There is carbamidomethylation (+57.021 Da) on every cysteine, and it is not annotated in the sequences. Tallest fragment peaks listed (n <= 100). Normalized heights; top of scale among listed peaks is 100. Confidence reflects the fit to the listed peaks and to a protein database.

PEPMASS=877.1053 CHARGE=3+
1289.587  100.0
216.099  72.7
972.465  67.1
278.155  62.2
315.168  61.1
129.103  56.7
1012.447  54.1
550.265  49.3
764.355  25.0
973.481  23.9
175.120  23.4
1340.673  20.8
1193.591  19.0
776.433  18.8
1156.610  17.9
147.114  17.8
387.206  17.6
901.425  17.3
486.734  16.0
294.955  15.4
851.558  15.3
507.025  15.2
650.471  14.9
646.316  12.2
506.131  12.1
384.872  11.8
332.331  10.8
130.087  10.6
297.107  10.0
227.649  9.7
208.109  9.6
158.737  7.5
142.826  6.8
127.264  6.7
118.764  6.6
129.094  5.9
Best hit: KNTEEQLEIALAPYQHLEEDMK (high, 90%)
Modified residues: none
Elemental formula: C114H181N29O40S
Bonds covered: 6 of 21
Protein match: Microtubule-associated tumor suppressor candidate 2 (MTUS2, Q5JR59)
Position in protein: 1219-1240
Measured neutral mass: 2628.294 Da
Peak labels:
147.11	y1
278.16	y2
764.36	y6
901.43	y7
1289.59	y10
972.47	b8
486.73	b8^2
129.10	y1-H2O
130.09	y1-NH3
1012.45	y8-NH3
216.10	int. NT

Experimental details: Species sampled: Homo sapiens. The protease here was trypsin. Fragmentation mode: HCD.